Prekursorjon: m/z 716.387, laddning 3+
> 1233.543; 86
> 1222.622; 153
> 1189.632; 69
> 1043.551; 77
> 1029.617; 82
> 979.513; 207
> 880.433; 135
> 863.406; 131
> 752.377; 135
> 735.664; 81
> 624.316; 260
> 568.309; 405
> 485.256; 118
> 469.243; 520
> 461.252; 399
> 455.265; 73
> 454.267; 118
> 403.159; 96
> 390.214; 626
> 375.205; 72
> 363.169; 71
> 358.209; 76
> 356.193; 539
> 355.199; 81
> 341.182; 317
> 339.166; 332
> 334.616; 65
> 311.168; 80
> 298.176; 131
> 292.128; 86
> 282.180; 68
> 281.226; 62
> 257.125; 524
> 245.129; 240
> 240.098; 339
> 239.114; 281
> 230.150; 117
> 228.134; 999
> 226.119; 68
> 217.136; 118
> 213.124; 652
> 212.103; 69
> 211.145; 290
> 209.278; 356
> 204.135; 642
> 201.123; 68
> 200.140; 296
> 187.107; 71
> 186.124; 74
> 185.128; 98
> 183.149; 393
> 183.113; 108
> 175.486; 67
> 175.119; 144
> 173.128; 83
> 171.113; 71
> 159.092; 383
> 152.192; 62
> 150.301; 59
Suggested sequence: [+42.0106]-AVQQVFPLSGVVQQYAWGK
Probability correct: 99%
Lower-ranked matches: none found
Bond coverage: 12 of 18
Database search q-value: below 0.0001
Protein's organism: Felis catus
Precursor neutral mass: 2146.139 Da
Peak annotations:
228.13 → internal-VQ
213.12 → b2
204.14 → y2
390.21 → y3
356.19 → internal-VQQ
257.13 → internal-QQ
469.24 → b4
568.31 → b5
461.25 → y4
183.15 → internal-PL-CO
159.09 → W immonium
341.18 → b3
200.14 → internal-VQ-CO
211.15 → internal-PL
624.32 → y5
245.13 → internal-FP
979.51 → y8
1222.62 → y11
880.43 → y7
752.38 → y6
298.18 → internal-PLS
863.41 → y7-NH3
454.27 → internal-PLSGV
217.14 → internal-FP-CO
183.11 → internal-LS-H2O
185.13 → a2
292.13 → internal-QY
173.13 → internal-LS-CO
355.20 → internal-PLSG
186.12 → y2-H2O
455.27 → internal-VQQV
375.21 → internal-QVF
187.11 → y2-NH3
363.17 → internal-QYA
201.12 → internal-LS

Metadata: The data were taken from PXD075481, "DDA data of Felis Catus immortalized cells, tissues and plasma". In terms of species, the sample is from Felis catus. Sample details: material: brain tissue; health: healthy. The proteins had been digested by trypsin. The instrument was Q Exactive HF, and the fragmentation method was HCD.